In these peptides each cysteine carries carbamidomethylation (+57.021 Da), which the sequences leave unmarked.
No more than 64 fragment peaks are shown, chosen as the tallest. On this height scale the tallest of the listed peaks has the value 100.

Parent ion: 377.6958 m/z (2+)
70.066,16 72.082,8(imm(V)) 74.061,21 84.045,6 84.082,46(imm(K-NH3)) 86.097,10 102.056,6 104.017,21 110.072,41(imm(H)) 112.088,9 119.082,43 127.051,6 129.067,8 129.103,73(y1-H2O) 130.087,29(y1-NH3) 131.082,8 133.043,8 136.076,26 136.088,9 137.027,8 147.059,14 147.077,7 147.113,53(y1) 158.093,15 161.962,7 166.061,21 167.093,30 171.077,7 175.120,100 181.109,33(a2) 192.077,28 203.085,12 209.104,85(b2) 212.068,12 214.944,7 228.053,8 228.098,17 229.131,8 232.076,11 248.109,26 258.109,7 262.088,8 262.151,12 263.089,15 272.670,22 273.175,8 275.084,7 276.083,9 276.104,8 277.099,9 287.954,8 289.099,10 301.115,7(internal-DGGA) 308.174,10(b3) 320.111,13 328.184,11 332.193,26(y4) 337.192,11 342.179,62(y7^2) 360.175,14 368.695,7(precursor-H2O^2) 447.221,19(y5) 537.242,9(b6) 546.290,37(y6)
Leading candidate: AHVDGGAK
Conf.: 99%
Modifications: none
Error: +0.1 ppm
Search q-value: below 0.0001
Source protein: Glyceraldehyde 3-phosphate dehydrogenase alternative name: imm downregulated 12 (GAP, D7FMT2)
Measured neutral mass: 753.377 Da

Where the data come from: Sampled organism(s): Ectocarpus siliculosus. Sample details: strain: Ec32; material: histones from isolated nuclei; extract: acid-extracted histones, SDS-PAGE gel band, protease digest. Protein cleavage by trypsin. Fragment spectra were generated by HCD and measured on Q Exactive HF-X.